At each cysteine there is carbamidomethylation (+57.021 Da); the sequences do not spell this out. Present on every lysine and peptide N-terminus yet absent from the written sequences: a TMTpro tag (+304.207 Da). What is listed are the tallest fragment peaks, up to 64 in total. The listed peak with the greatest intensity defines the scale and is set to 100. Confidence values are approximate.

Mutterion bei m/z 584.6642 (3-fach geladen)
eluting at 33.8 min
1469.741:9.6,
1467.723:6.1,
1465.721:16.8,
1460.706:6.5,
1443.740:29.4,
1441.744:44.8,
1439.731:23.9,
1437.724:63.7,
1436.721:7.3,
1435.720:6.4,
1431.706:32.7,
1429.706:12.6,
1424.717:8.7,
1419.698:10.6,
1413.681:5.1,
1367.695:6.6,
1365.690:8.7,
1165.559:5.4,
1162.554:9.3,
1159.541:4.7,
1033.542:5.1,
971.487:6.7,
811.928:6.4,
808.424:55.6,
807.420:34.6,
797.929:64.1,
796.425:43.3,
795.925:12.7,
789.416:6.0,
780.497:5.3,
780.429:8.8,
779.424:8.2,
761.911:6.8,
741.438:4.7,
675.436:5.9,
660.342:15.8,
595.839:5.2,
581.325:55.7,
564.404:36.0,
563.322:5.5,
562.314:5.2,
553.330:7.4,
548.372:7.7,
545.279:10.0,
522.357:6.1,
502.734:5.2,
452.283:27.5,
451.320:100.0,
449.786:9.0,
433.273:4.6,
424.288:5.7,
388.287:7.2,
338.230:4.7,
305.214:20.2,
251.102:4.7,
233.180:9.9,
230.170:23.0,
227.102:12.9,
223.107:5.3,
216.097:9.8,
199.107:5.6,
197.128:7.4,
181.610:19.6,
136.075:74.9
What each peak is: none made
Sequences that fit: not identified
Neutral mass: 1750.971 Da

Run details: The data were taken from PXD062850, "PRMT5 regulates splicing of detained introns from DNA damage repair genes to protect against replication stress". Sample: Homo sapiens. Peptides were produced with trypsin as the protease. Peptides were fragmented with HCD and the spectra were recorded on Orbitrap Eclipse.